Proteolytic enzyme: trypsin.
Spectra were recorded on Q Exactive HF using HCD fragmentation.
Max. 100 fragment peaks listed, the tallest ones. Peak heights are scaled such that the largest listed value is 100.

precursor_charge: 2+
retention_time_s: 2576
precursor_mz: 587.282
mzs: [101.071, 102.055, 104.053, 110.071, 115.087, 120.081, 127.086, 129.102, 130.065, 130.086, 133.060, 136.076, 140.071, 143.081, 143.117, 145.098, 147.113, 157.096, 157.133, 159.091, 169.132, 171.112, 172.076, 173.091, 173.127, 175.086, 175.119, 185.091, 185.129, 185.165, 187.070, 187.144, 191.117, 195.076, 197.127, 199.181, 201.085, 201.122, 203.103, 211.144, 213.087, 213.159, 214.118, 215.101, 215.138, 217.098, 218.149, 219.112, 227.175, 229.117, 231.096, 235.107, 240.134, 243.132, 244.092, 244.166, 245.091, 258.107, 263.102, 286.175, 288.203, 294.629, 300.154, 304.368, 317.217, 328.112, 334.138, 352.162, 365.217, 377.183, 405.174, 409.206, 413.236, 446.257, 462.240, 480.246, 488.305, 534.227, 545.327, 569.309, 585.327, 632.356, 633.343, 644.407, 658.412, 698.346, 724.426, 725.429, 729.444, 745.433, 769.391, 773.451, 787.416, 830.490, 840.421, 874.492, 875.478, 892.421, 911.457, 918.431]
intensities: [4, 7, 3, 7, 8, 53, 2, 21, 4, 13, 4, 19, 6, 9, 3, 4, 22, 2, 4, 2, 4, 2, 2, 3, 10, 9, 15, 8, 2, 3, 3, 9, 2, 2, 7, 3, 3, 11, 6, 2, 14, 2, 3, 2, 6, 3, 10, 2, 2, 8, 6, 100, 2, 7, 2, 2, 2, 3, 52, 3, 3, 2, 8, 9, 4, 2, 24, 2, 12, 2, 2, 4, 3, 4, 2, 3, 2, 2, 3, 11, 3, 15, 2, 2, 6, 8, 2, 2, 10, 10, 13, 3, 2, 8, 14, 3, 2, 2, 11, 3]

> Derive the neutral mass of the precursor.
M = (m/z − 1.00728) × 2 = 1172.549 Da.

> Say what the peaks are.
y1 +K (147.113); y2 +A (218.149); y3 +F (365.217); y5 +GF (569.309); y6 +E (698.346); y7 +A (769.391); y8 +A (840.421); y9 +A (911.457); b2 +DF (263.102); b3 +A (334.138); b4 +A (405.174); y1-H2O (129.102); y1-NH3 (130.086); y2-NH3 (201.122); b2-H2O (245.091); a2 (235.107); a4 (377.183); internal-AA-CO (115.087); internal-AA (143.081); internal-AE-CO (173.091); internal-EG (187.070); internal-FA-CO (191.117); internal-AE (201.085); internal-AAA (214.118); internal-FA (219.112); internal-AEG (258.107); internal-GFF (352.162); immonium E (102.055); immonium F (120.081)

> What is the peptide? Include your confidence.
1) DFAAAEGFFAK: 99%